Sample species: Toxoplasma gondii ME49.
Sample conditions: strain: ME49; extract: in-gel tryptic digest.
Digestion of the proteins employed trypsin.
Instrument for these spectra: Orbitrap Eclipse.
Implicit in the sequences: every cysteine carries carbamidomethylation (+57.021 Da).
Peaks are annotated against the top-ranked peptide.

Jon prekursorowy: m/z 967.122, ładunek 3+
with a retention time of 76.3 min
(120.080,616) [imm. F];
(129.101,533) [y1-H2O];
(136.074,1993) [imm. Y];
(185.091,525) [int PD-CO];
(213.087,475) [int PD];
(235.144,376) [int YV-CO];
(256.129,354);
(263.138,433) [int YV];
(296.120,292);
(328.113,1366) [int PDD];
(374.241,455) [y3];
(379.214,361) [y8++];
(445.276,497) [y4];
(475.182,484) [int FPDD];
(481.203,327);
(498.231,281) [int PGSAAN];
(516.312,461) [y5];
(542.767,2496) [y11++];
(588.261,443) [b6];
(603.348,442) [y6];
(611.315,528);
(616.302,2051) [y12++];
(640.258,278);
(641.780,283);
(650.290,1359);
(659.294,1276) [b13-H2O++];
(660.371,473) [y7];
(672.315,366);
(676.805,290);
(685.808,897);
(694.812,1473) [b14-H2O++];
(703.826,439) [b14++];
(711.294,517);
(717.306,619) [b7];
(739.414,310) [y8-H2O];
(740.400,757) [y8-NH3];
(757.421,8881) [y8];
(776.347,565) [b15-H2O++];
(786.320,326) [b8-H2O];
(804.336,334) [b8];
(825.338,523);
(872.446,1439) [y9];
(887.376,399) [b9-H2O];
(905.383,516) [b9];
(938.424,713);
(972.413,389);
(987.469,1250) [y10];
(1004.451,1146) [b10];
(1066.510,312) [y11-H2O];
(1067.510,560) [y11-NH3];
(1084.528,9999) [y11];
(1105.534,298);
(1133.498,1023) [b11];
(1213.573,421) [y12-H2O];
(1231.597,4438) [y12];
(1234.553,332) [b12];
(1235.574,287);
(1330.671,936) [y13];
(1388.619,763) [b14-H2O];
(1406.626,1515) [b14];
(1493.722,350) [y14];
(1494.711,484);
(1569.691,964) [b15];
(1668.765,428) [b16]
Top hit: DKESGAESTVETTAYVFPDDPGSAANLK (confident, 99%)
Modifications: none | Chemical formula: C124H191N31O49 | Theoretical neutral mass: 2898.3407 Da | Explained intensity: 87% | Backbone bonds with an ion: 19 of 27 | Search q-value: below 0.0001 | Protein match: Crooked neck family 1 protein isoform 2, putative (TGME49_269200, S8EY47) | Taxon: Toxoplasma gondii | Order not shown by the fragments: D1-A6, T13-A14, N26-K28